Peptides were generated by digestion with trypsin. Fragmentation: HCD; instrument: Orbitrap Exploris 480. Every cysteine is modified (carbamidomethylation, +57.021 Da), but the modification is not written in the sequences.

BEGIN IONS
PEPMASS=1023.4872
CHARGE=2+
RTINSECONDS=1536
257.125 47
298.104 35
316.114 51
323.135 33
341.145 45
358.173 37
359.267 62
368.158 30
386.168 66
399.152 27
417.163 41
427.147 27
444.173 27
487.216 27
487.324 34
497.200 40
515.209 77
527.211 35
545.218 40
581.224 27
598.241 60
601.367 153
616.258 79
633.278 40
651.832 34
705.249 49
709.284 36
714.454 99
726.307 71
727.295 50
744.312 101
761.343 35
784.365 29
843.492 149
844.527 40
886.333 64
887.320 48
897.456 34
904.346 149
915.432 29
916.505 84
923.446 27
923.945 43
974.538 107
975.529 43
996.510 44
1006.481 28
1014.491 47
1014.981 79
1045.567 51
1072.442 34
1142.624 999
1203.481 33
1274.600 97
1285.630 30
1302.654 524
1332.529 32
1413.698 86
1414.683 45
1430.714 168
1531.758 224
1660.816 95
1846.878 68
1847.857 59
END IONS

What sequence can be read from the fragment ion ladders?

The neutral mass of the precursor (m/z 1023.4872, 2+) is 2044.960 Da.

y-ion ladder, read starting at the C-terminus, from H2O plus a proton (19.018):
y(n) 359.267: +340.249 = residues not identified by this step
y(n) 487.324: +128.057 = Q
y(n) 601.367: +114.043 = N
y(n) 714.454: +113.087 = L/I
y(n) 843.492: +129.038 = E
y(n) 974.538: +131.046 = M
y(n) 1045.567: +71.029 = A
y(n) 1142.624: +97.057 = P
y(n) 1302.654: +160.030 = C(+57.02)
y(n) 1430.714: +128.060 = Q
y(n) 1531.758: +101.044 = T
y(n) 1660.816: +129.058 = E
y(n) 1846.878: +186.062 = maybe W, or A + D, or E + G; order not shown
From the last y ion to the intact peptide (MH+): 199.09 = maybe A + Q; order not shown

b ions read from the N-terminal end; the starting point is a proton (1.007):
b(n) 257.125: +256.118 = a mass that would fit Q + Q
b(n) 386.168: +129.043 = E
b(n) 515.209: +129.041 = E
b(n) 616.258: +101.049 = T
b(n) 744.312: +128.054 = Q
b(n) 904.346: +160.034 = C(+57.02)
b(n) 1072.442: +168.096 = maybe A + P; order not shown
b(n) 1203.481: +131.039 = M
b(n) 1332.529: +129.048 = E

From b 257.125, y 1846.878 and the neutral mass: 57.03 = G

From these steps alone: [199.09 Da]GEETQCPAMELNQ[340.249 Da]. Any L could be I.

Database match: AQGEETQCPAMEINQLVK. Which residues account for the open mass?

199.09 = AQ (calculated 199.096)
340.249 = LVK (calculated 340.247)
The whole peptide comes to 2044.956 Da, against 2044.960 measured.

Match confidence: almost certain
Matched peaks:
359.267 y3
487.324 y4
601.367 y5
714.454 y6
843.492 y7
974.538 y8
1045.567 y9
1142.624 y10
1302.654 y11
651.832 y11²⁺
1430.714 y12
1531.758 y13
1660.816 y14
1846.878 y16
923.945 y16²⁺
257.125 b3
386.168 b4
515.209 b5
616.258 b6
744.312 b7
904.346 b8
1072.442 b10
1203.481 b11
1332.529 b12
1285.630 y11-NH3
1413.698 y12-NH3
915.432 y16-NH3²⁺
368.158 b4-H2O
497.200 b5-H2O
598.241 b6-H2O
726.307 b7-H2O
727.295 b7-NH3
886.333 b8-H2O
887.320 b8-NH3
358.173 a4
487.216 a5
1014.491 p-H2O²⁺
1014.981 p-NH3²⁺
298.104 internal GEE-H2O
316.114 internal GEE
417.163 internal GEET
444.173 internal QGEE